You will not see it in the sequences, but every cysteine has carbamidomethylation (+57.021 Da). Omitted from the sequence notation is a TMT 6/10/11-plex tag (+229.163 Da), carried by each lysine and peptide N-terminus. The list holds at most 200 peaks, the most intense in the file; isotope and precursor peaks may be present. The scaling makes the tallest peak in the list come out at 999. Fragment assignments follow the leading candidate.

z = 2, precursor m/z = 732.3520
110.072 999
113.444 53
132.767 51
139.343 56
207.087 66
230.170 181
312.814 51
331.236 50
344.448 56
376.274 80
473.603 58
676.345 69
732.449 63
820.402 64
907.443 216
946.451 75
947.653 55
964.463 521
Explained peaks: b4 (676.345), b6 +SG (820.402), b7 +S (907.443), b8 +G (964.463), b8-H2O (946.451), H immonium (110.072), tag ion (230.170)
Interpretation: GPYESGSGHSSGL (confidence 60%); alternatively anything else (confidence 40%)
Neutral mass: 1462.689 Da

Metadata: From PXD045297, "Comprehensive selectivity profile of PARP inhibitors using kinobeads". Material from Homo sapiens was analysed. Sample details: material: lysate mix of HEK293, K-562, HepG2 cells and placenta; method: kinobeads pull-down, TMT labelled. The digestion used trypsin.